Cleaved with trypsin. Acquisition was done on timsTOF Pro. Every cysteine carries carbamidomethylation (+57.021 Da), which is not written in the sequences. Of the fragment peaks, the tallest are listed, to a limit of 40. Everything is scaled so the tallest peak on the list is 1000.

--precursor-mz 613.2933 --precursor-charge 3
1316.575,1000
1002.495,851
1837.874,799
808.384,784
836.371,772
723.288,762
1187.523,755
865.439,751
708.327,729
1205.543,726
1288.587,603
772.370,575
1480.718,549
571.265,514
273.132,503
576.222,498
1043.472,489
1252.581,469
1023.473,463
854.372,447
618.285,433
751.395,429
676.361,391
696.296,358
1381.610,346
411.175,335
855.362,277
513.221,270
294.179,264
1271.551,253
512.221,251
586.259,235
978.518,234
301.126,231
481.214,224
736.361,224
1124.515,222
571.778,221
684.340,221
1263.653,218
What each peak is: y2 +FK (294.18); y6 (751.40); y7 +N (865.44); y8 +H (1002.50); b2 +HY (301.13); b4 +QM[Oxidation] (576.22); b5 +F (723.29); b6 +I (836.37); b10 (1316.58); b11++ +V (708.33); b3-H2O (411.18); b4-CH4SO (512.22); b6-CH4SO (772.37); b8-CH4SO (1023.47); b9-CH4SO (1124.52); b10-CH4SO (1252.58); a2 (273.13); a10 (1288.59); HNTQ internal (481.21)
What it could be:
- HYQM[Oxidation]FIHNTQVEFK	0.99
PTMs: oxidation on M4 | Calculated monoisotopic mass: 1836.8617 Da | Precursor mass error: -2.0 ppm | Intensity explained: 53% | Bonds covered: 9 of 13 | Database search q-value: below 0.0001 | Measured neutral mass: 1836.858 Da | Order taken from the database: H1-Y2, Q3-M4, T9-Q10, F13-K14